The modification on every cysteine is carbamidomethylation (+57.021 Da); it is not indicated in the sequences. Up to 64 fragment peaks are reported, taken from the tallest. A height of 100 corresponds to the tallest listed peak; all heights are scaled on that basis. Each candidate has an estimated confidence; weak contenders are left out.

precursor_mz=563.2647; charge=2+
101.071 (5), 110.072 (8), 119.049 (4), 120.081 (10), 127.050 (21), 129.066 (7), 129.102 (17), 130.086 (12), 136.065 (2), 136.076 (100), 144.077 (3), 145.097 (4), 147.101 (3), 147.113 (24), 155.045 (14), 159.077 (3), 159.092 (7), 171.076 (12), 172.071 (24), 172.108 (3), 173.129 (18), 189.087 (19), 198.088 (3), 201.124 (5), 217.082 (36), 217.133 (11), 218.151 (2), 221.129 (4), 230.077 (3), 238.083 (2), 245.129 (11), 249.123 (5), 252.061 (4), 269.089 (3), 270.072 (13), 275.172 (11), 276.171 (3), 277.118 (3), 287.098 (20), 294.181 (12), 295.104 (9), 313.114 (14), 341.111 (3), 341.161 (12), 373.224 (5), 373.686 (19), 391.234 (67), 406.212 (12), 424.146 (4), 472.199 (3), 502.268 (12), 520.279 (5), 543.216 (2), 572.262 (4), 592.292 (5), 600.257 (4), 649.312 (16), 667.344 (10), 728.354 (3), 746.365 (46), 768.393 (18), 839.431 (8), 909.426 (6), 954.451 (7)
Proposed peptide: GNDATFEPFK
Confidence: high
Formula: C51H72N12O17
Calculated monoisotopic mass: 1124.5138 Da
Share of listed intensity explained: 38%
Bond coverage: 8 of 9
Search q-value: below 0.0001
Protein's organism: Chlamydomonas reinhardtii
Observed mass: 1124.515 Da
Matched peaks: 120.081 -> imm F, 129.102 -> y(1)-H2O, 130.086 -> y(1)-NH3, 144.077 -> a(2), 147.113 -> y(1), 155.045 -> b(2)-NH3, 172.071 -> b(2), 269.089 -> b(3)-H2O, 270.072 -> b(3)-NH3, 276.171 -> y(2)-H2O, 287.098 -> b(3), 294.181 -> y(2), 341.111 -> b(4)-NH3, 373.224 -> y(3)-H2O, 391.234 -> y(3), 502.268 -> y(4)-H2O, 520.279 -> y(4), 667.344 -> y(5), 768.393 -> y(6), 839.431 -> y(7), 954.451 -> y(8)

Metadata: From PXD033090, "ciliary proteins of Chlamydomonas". The sample under study is from Chlamydomonas reinhardtii. Digestion enzyme: trypsin. For these measurements the instrument was Q Exactive HF and fragmentation was done by HCD.